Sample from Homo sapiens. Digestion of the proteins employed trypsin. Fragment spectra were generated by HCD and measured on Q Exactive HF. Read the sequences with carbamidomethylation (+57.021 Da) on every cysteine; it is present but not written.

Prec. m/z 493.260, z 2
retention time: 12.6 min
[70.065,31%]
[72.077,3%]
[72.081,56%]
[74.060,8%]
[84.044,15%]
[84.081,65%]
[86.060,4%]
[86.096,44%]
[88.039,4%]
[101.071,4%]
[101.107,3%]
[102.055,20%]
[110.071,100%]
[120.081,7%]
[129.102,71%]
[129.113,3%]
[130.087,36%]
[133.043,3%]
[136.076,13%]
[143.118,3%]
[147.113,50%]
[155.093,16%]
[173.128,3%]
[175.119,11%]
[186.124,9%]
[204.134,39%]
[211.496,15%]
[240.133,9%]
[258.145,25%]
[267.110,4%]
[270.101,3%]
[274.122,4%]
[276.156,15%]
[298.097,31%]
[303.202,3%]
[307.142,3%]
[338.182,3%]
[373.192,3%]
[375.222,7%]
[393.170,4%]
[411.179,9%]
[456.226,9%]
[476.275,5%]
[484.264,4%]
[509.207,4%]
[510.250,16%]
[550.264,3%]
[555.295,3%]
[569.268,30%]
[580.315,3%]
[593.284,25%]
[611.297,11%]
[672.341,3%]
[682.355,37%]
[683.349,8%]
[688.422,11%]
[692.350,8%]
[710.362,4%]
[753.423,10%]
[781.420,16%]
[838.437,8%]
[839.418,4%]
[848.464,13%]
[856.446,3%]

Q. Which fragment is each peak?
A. y(1) at 147.113 | y(2) at 276.156 | y(3) at 375.222 | y(4) at 476.275 | y(6) at 688.422 | y(7) at 848.464 | b(2) at 298.097 | b(3) at 411.179 | b(4) at 510.250 | b(5) at 611.297 | b(6) at 710.362 | b(7) at 839.418 | y(1)-H2O at 129.102 | y(1)-NH3 at 130.087 | y(2)-H2O at 258.145 | b(3)-H2O at 393.170 | b(5)-H2O at 593.284 | b(6)-H2O at 692.350 | a(2) at 270.101 | precursor-H2O^2 at 484.264 | internal CL at 274.122 | internal CLV at 373.192 | imm. V at 72.081 | imm. T at 74.060 | imm. E-H2O at 84.044 | imm. K-NH3 at 84.081 | imm. L/I at 86.096 | imm. K at 101.107 | imm. E at 102.055 | imm. H at 110.071 | imm. C(cam) at 133.043

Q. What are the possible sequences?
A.
1. HCLVTVEK 0.99

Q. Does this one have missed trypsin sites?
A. The peptide contains none.

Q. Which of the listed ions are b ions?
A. b2, b3, b4, b5, b6 and b7.

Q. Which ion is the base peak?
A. Peak at m/z 110.071, assigned imm. H: the immonium ion of histidine.